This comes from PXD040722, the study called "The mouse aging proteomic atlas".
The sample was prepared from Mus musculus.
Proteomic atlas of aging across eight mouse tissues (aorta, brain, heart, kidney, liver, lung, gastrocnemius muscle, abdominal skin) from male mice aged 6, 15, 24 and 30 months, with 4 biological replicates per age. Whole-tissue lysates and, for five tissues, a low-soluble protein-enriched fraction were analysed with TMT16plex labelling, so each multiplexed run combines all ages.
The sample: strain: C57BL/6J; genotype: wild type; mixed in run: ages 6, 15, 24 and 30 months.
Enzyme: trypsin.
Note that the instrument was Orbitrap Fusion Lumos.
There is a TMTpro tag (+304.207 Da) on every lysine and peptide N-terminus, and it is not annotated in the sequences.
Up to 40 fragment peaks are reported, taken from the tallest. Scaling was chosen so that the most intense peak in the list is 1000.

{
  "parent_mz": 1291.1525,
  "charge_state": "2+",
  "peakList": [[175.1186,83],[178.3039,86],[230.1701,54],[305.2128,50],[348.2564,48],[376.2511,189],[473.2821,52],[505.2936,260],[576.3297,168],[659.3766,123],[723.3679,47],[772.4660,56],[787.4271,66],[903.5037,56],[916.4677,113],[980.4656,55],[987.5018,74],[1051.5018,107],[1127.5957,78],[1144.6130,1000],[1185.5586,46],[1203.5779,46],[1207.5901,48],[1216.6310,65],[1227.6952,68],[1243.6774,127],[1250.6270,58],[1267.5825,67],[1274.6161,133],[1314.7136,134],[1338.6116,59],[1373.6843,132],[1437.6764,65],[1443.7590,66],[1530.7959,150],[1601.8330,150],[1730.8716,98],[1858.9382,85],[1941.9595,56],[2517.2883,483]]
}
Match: AEAM(+15.99)QEASEAVPSGMLSVLGQR
Probability correct: 99%
PTMs: oxidation on M4
Monoisotopic mass: 2580.2848 Da
Error: +2.2 ppm
Cleavages seen: 16 of 21
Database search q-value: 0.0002
Protein: Malonyl-CoA-acyl carrier protein transacylase, mitochondrial (Mcat, Q8R3F5)
Taxon: Mus musculus
Observed mass: 2580.290 Da
Residues the ladder does not order: P12-G14, S17-V18, L19-Q21
Assigned peaks: 175.1186 [y1], 305.2128 [tag ion], 348.2564 [a1], 376.2511 [b1], 473.2821 [y4], 505.2936 [b2], 576.3297 [b3], 659.3766 [y6], 723.3679 [b4], 772.4660 [y7], 787.4271 [b5-CH4SO], 903.5037 [y8], 916.4677 [b6-CH4SO], 980.4656 [b6], 987.5018 [b7-CH4SO], 1051.5018 [b7], 1127.5957 [y11-NH3], 1144.6130 [y11], 1203.5779 [b9-CH4SO], 1243.6774 [y12], 1267.5825 [b9], 1274.6161 [b10-CH4SO], 1314.7136 [y13], 1338.6116 [b10], 1373.6843 [b11-CH4SO], 1437.6764 [b11], 1443.7590 [y14], 1530.7959 [y15], 1601.8330 [y16], 1730.8716 [y17], 1858.9382 [y18], 1941.9595 [y19-CH4SO]